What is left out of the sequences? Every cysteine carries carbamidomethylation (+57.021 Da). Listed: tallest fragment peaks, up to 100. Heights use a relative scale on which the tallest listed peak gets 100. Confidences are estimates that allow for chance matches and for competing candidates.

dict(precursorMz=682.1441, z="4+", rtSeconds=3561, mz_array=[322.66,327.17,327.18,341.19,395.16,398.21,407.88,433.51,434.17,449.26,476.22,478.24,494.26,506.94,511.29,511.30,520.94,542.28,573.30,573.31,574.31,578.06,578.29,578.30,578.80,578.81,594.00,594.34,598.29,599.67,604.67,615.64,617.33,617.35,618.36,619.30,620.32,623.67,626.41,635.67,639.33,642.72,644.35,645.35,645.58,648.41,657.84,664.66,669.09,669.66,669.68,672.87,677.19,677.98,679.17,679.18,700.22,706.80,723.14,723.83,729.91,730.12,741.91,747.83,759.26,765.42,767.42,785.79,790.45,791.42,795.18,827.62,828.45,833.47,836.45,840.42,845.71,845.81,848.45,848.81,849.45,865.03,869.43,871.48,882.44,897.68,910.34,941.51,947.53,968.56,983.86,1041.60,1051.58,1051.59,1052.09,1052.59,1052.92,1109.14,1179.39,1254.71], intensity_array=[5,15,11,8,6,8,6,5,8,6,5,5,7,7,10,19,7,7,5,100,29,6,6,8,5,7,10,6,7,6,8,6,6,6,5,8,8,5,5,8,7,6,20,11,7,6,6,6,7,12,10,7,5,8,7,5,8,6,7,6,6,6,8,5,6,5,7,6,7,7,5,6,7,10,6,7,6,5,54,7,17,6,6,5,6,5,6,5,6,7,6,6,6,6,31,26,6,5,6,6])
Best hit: LAVNLIPFPRLHFFLVGFAPLTSR
Probability correct: 99%
PTMs: none
Molecular formula: C134H205N33O28
Precursor error: -5.8 ppm
Intensity explained: 32%
Backbone bonds with an ion: 10 of 23
Measured neutral mass: 2724.547 Da
Peak identities:
* 398.21 = b4
* 476.22 = y4
* 494.26 = b5-17
* 511.30 = b5
* 573.31 = y5
* 574.31 = y5 13C
* 594.00 = b15^3
* 644.35 = y6
* 645.35 = y6 13C
* 791.42 = y7
* 833.47 = b14^2
* 848.45 = y8
* 1041.60 = b18^2
* 1051.59 = y18^2

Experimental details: This one is from Euglena gracilis. Recorded for this sample: strain: NIES-48; material: cells; treatment: anaerobic (sealed, dark, no shaking, 2 days); medium: nitrogen-free modified Cramer-Myers medium pH 3.5; extract: K-epsilon-GG ubiquitin remnant peptide enrichment; method: timsTOF HT, 60 min gradient, DDA. Digestion was done with trypsin. The fragment scans are low resolution (about ±0.5 m/z).